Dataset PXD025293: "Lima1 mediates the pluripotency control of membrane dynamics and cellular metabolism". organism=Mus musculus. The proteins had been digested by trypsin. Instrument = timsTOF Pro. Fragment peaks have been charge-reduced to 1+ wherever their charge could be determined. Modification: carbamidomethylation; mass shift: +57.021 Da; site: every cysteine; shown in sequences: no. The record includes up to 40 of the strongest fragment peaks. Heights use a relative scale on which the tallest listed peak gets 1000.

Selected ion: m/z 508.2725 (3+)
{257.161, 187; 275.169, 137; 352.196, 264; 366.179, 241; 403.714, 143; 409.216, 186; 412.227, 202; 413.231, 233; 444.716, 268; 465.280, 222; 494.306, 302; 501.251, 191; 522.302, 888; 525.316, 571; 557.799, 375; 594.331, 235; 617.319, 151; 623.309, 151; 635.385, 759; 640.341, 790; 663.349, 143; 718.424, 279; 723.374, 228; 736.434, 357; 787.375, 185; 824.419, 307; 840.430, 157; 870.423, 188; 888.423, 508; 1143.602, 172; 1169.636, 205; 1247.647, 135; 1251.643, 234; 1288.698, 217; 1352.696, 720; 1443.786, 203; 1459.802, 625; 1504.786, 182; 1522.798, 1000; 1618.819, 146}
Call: GLTHLITM[Oxidation]DLHQK
Posterior probability: 95%
Could also be: none
Molecular formula: C66H111N19O20S | Monoisotopic mass: 1521.7973 Da | Error: -1.1 ppm | Backbone bonds with an ion: 10 of 12
Annotation:
| m/z | ion |
|---|---|
| 1522.798 | precursor |
| 522.302 | b5 |
| 640.341 | y5 |
| 635.385 | b6 |
| 1352.696 | y11 |
| 525.316 | y4 |
| 888.423 | y7 |
| 557.799 | y9^2 |
| 736.434 | b7 |
| 824.419 | y7-CH4SO |
| 494.306 | a5 |
| 718.424 | b7-H2O |
| 444.716 | y7^2 |
| 352.196 | int LTH |
| 366.179 | int DLH |
| 1251.643 | y10 |
| 723.374 | y6-CH4SO |
| 465.280 | int LTHL |
| 1288.698 | y11-CH4SO |
| 412.227 | y3 |
| 501.251 | y8^2 |
| 257.161 | y2-H2O |
| 409.216 | b4 |
| 787.375 | y6 |
| 617.319 | y10-H2O^2 |
| 623.309 | y5-NH3 |
| 275.169 | y2 |